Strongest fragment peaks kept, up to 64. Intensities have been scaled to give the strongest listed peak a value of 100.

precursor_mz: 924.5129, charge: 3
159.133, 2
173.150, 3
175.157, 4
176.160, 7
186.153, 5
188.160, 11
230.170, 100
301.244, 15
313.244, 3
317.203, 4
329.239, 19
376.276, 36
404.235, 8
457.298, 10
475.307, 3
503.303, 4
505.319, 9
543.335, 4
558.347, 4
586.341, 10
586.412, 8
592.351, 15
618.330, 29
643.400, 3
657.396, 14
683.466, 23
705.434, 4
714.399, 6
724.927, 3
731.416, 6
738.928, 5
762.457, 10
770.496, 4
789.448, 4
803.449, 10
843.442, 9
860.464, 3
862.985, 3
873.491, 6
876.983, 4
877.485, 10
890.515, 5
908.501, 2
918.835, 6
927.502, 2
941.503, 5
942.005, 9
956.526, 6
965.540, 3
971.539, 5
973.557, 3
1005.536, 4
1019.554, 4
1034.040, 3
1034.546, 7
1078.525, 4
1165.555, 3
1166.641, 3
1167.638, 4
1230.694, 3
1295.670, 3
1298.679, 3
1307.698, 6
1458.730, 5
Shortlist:
- [TMT6plex]-VQEQELK[TMT6plex]YEFEQGLSEK[TMT6plex], probability 0.99
Modifications: a TMT 6/10/11-plex tag on the N-terminus, a TMT 6/10/11-plex tag on K7 and a TMT 6/10/11-plex tag on K17
Calculated mass: 2770.4998 Da
Error: +6.2 ppm
Backbone bonds with an ion: 16 of 16
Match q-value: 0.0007
Protein: MICOS complex subunit Mic60 (Immt, Q8CAQ8)
Location: 499-515
Species: Mus musculus
Precursor neutral mass: 2770.517 Da
Stretches of unproven order: none
Interpreted peaks:
intact tag 230.17
a1 301.24
b1 329.24
y1 376.28
b2 457.30
y2 505.32
a3 558.35
b3 586.34
y3 592.35
b7 2+ 657.40
y4 705.43
b4 714.40
b8 2+ 738.93
y5 762.46
b9 2+ 803.45
b5 843.44
y6-NH3 873.49
b10 2+ 876.98
y6 890.52
y11 2+ 908.50
prec-NH3 3+ 918.84
b11 2+ 941.50
b11 2+ M+1 942.01
b6 956.53
b12 2+ 1005.54
y7 1019.55
b13 2+ 1034.04
b13 2+ M+1 1034.55
y9 1295.67
y10 1458.73

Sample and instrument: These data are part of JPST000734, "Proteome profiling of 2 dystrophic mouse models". The specimen is from Mus musculus. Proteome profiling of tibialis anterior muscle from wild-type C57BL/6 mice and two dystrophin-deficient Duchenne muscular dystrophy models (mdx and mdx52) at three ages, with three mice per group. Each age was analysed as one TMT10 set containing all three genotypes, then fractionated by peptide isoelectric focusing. Sample details: strain: C57BL/6 background; material: tibialis anterior muscle; health: mixed: healthy and Duchenne muscular dystrophy models; time: 80 weeks of age; multiplexed genotypes: wild type, mdx, mdx52 (3 mice each); fraction: IEF fraction 43. For digestion, trypsin was used. Spectra were recorded on Q Exactive using HCD fragmentation.